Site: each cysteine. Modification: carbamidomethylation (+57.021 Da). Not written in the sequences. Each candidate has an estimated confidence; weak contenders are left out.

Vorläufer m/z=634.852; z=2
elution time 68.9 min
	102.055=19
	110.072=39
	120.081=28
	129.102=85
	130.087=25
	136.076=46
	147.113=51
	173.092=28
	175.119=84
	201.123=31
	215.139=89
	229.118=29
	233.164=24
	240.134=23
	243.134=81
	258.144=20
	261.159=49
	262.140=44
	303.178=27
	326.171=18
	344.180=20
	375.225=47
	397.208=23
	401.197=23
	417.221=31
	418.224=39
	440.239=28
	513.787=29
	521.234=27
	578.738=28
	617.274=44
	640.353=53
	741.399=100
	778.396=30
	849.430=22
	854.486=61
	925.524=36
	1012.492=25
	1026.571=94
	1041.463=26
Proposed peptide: IETALTSLHQR (prob. 99%)
Matched intensity: 53%
Backbone bonds with an ion: 8 of 10
Species: Homo sapiens
Precursor neutral mass: 1267.689 Da
Residues whose order the peaks leave open: I1-E2, S7-L8
Peak identities: y1 (175.119), y2 (303.178), y3 (440.239), y5 (640.353), y6 (741.399), y7 (854.486), y8 (925.524), y9 (1026.571), y9++ (513.787), b2 (243.134), b3 (344.180), b3-H2O (326.171), b4-H2O (397.208), a2 (215.139), int TA (173.092), int SL (201.123), immonium E (102.055), immonium H (110.072)

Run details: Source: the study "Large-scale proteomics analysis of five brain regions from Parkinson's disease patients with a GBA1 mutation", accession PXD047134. The material is from Homo sapiens. Conditions of this sample: material: brain tissue; clinical group: control. Proteolysis was carried out with trypsin. Acquisition: HCD on Q Exactive HF.